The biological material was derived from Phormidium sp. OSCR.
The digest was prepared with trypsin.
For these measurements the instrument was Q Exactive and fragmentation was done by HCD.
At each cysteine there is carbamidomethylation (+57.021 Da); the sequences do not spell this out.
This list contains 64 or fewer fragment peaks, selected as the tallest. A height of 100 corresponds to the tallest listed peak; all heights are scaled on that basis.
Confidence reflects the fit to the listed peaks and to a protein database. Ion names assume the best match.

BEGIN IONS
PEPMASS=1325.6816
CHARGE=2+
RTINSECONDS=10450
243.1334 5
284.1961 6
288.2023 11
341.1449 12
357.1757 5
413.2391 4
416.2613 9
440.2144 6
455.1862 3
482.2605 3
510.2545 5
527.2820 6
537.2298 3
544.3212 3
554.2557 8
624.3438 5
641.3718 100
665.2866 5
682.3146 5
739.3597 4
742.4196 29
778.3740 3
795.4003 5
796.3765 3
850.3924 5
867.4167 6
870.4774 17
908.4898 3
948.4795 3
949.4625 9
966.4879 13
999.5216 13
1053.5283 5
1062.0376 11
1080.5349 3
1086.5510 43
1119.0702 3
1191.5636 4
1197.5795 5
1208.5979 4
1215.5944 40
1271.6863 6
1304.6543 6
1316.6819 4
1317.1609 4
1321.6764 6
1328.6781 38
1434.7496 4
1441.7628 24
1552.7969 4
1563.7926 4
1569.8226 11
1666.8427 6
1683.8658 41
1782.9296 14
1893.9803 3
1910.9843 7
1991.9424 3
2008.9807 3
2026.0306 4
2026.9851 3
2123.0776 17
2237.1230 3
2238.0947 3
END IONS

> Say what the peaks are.
284.1961: b3 | 288.2023: y2 | 341.1449: int(NPE) | 357.1757: int(EQV) | 416.2613: y3 | 440.2144: int(LDNP) | 624.3438: y5-H2O | 739.3597: b7 | 850.3924: b8-NH3 | 867.4167: b8 | 948.4795: b9-H2O | 949.4625: b9-NH3 | 966.4879: b9 | 1191.5636: b11-H2O | 1197.5795: y10-H2O | 1215.5944: y10 | 1304.6543: b12-H2O | 1317.1609: precursor-NH3++ | 1328.6781: y11 | 1441.7628: y12 | 1552.7969: y13-NH3 | 1563.7926: b14 | 1569.8226: y13 | 1666.8427: y14-H2O | 1991.9424: b18-NH3 | 2008.9807: b18

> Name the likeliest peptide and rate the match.
GLLDNPEQVDQLLQSEQTPEQLR, 0.90

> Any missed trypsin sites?
No.

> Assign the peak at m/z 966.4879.
The peak at m/z 966.4879 belongs to b9, i.e. the first 9 residues (GLLDNPEQV), charge 1+.

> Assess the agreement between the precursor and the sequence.
Calculated m/z: 1325.6696; error: +9.1 ppm.

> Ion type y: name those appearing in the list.
y2, y3, y10, y11, y12 and y13.